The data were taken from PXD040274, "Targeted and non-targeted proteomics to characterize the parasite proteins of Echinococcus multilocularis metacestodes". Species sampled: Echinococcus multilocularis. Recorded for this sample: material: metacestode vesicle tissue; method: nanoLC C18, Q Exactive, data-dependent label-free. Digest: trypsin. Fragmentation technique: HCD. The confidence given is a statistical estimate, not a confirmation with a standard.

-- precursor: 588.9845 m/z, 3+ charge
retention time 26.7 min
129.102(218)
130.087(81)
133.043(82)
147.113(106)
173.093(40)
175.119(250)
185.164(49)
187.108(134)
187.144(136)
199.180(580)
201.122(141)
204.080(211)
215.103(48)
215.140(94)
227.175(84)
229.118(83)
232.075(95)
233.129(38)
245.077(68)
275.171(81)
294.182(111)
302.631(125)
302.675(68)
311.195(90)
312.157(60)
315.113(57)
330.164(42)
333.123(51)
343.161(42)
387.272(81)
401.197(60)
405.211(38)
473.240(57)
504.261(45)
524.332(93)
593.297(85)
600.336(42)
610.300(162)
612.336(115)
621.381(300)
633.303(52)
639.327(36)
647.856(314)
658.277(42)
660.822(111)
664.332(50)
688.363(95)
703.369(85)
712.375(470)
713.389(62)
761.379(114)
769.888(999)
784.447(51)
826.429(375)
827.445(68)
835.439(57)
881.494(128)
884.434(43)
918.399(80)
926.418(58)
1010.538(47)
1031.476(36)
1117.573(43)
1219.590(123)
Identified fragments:
175.119  y1
199.180  a2
201.122  internal LD-CO
227.175  b2
229.118  internal LD
245.077  internal DE
311.195  y5++
387.272  y3
524.332  y4
612.336  y10++
621.381  y5
647.856  y11++
703.369  y12-H2O++
712.375  y12++
761.379  y13-NH3++
769.888  y13++
784.447  y6
826.429  y14++
881.494  y7
1010.538  y8
Proposed peptides:
* LLDEAGREPYPHLVR (firm)
Modified residues: none | Formula: C79H125N23O23 | Calculated monoisotopic mass: 1763.9319 Da | Share of listed intensity explained: 57% | Backbone bonds with an ion: 12 of 14 | From protein: Eukaryotic translation elongation factor 1 (EmuJ_000113800, A0A087VYS3)